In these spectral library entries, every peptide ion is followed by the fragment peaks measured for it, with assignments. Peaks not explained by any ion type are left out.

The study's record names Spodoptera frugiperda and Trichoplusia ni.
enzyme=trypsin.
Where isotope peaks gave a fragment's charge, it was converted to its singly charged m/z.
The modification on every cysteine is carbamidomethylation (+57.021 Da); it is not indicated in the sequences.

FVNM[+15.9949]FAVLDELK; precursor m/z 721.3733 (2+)
120.0810	100	immonium F
129.1024	15	y1-H2O
130.0865	11	y1-NH3
147.1129	19	y1
201.1233	4	int. LD-CO
214.1184	3	int. VN
219.1493	59	a2
229.1181	4	int. LD
245.0772	4	int. DE
247.1443	15	b2
260.1971	16	y2
262.0857	28	int. NM[+15.9949]
318.1814	3	int. FAV
358.1607	9	int. LDE
361.1873	14	b3
366.1476	4	int. M[+15.9949]FA
371.2289	9	y3-H2O
389.2392	8	y3
409.1542	8	int. NM[+15.9949]F
480.1902	7	int. NM[+15.9949]FA
504.2672	14	y4
617.3511	22	y5
716.4188	19	y6
787.4556	27	y7
934.5240	24	y8
1017.5609	8	y9-CH4SO
1131.6038	13	y10-CH4SO
1195.6021	5	y10
P(correct): 0.99